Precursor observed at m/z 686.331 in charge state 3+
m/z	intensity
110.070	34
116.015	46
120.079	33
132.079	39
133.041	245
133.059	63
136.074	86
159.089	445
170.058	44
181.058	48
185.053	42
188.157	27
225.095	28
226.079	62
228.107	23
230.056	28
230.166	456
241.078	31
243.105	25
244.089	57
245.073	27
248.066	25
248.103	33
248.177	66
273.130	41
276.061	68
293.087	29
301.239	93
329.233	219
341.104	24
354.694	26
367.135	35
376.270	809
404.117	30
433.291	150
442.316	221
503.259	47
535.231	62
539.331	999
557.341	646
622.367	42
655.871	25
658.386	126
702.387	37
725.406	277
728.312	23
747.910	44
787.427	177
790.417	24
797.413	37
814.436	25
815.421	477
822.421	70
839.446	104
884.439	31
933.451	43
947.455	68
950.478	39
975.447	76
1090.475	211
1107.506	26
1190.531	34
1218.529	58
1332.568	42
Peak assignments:
y1: 376.270
y2: 539.331
y3: 725.406
y4: 839.446
b1: 329.233
b2: 442.316
b3: 557.341
b5: 815.421
b6: 975.447
b7: 1090.475
b8: 1218.529
b9: 1332.568
y3-NH3++: 354.694
y4-NH3: 822.421
y5-NH3: 950.478
b5-H2O: 797.413
a1: 301.239
a5: 787.427
a6: 947.455
a8: 1190.531
internal QN: 243.105
internal DQ: 244.089
internal N(+0.98)E: 245.073
internal C(+57.02)D-CO: 248.066
internal C(+57.02)D: 276.061
internal C(+57.02)DQ: 404.117
C(cam) immonium: 133.041
Y immonium: 136.074
W immonium: 159.089
cleaved tag: 230.166
Candidates, best first:
1) (+229.16)-VLN(+0.98)EEC(+57.02)DQNWYK(+229.16) (prob. 99%)
Chemical formula: C85[13C]8H139N19[15N]2O29S; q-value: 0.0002; Source protein: Growth factor receptor-bound protein 2 (Grb2, Q60631); Protein positions: 27-38; Order not fixed by the main ion series: none

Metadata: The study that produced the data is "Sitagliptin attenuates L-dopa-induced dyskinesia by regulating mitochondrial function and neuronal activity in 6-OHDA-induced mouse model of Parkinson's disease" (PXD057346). Sample origin: Mus musculus. Sample details: run type: fraction series; material: striatum; mixed conditions: vehicle + L-dopa and sitagliptin + L-dopa; fraction: fraction 07. The proteins were cleaved with trypsin. Fragment spectra were generated by HCD and measured on Orbitrap Exploris 240.